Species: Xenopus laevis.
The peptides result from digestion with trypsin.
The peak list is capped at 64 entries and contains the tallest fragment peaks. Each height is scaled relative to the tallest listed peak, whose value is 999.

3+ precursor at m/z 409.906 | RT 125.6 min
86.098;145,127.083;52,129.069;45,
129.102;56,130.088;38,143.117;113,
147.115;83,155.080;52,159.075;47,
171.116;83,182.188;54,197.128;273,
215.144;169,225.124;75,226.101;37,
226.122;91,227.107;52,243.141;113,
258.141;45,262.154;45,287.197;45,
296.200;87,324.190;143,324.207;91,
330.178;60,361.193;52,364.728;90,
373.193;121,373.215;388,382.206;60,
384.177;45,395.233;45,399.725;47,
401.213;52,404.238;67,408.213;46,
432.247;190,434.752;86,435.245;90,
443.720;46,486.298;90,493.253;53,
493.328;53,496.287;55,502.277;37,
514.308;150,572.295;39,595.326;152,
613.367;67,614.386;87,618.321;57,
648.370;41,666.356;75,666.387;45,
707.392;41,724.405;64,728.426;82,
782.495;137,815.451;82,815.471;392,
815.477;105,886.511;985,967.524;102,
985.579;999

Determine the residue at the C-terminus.
That is lysine (K).

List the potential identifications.
EIVASNKLPEK (0.99)

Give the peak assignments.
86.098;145 [immonium L/I],127.083;52 [?],129.069;45 [?],
129.102;56 [y1-H2O+],130.088;38 [y1-NH3+],143.117;113 [int VA-CO],
147.115;83 [y1+],155.080;52 [?],159.075;47 [int AS],
171.116;83 [int VA],182.188;54 [?],197.128;273 [?],
215.144;169 [a2+],225.124;75 [b2-H2O+],226.101;37 [?],
226.122;91 [?],227.107;52 [int PE],243.141;113 [b2+],
258.141;45 [y2-H2O+],262.154;45 [?],287.197;45 [?],
296.200;87 [?],324.190;143 [b3-H2O+],324.207;91 [?],
330.178;60 [int SNK],361.193;52 [?],364.728;90 [y6++],
373.193;121 [?],373.215;388 [y3+],382.206;60 [?],
384.177;45 [?],395.233;45 [b4-H2O+],399.725;47 [y7-NH3++],
401.213;52 [int ASNK],404.238;67 [prec-NH3+++],408.213;46 [?],
432.247;190 [?],434.752;86 [y8-H2O++],435.245;90 [y8-NH3++],
443.720;46 [?],486.298;90 [y4+],493.253;53 [?],
493.328;53 [?],496.287;55 [?],502.277;37 [?],
514.308;150 [?],572.295;39 [?],595.326;152 [?],
613.367;67 [?],614.386;87 [y5+],618.321;57 [?],
648.370;41 [?],666.356;75 [?],666.387;45 [?],
707.392;41 [?],724.405;64 [b7-H2O+],728.426;82 [y6+],
782.495;137 [?],815.451;82 [?],815.471;392 [y7+],
815.477;105 [?],886.511;985 [y8+],967.524;102 [?],
985.579;999 [y9+]

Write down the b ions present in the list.
b2.